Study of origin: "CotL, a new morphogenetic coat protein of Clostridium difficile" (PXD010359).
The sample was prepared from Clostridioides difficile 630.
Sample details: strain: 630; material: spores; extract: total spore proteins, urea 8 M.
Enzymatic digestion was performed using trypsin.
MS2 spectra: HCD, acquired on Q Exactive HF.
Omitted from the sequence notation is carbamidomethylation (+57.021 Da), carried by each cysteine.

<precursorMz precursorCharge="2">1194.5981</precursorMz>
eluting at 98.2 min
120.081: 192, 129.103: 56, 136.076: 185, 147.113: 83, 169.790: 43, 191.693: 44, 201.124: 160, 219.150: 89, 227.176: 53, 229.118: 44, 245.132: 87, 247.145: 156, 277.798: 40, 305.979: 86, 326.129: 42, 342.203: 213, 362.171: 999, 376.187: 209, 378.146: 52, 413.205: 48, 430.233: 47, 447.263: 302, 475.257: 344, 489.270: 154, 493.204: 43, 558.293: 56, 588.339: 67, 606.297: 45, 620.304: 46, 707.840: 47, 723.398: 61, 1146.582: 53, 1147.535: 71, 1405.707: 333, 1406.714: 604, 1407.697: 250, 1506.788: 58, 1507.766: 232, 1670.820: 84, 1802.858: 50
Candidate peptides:
* VFDIIMYTPYGTTYNSYVLK | 90%
Calculated mass: 2387.1759 Da
Intensity explained: 65%
Bonds covered: 7 of 19
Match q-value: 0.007
Species: Clostridioides difficile
Measured neutral mass: 2387.182 Da
Assignments:
120.081: 192 <imm(F)>, 129.103: 56 <y1-18>, 136.076: 185 <imm(Y)>, 147.113: 83 <y1>, 169.790: 43 <unassigned>, 191.693: 44 <unassigned>, 201.124: 160 <DI-28 internal>, 219.150: 89 <a2>, 227.176: 53 <II internal>, 229.118: 44 <DI internal>, 245.132: 87 <IM internal>, 247.145: 156 <b2>, 277.798: 40 <unassigned>, 305.979: 86 <unassigned>, 326.129: 42 <unassigned>, 342.203: 213 <DII internal>, 362.171: 999 <b3>, 376.187: 209 <FDI internal>, 378.146: 52 <unassigned>, 413.205: 48 <unassigned>, 430.233: 47 <unassigned>, 447.263: 302 <a4>, 475.257: 344 <b4>, 489.270: 154 <FDII internal>, 493.204: 43 <unassigned>, 558.293: 56 <unassigned>, 588.339: 67 <b5>, 606.297: 45 <unassigned>, 620.304: 46 <unassigned>, 707.840: 47 <unassigned>, 723.398: 61 <y6>, 1146.582: 53 <unassigned>, 1147.535: 71 <unassigned>, 1405.707: 333 <y12>, 1406.714: 604 <unassigned>, 1407.697: 250 <unassigned>, 1506.788: 58 <unassigned>, 1507.766: 232 <unassigned>, 1670.820: 84 <unassigned>, 1802.858: 50 <unassigned>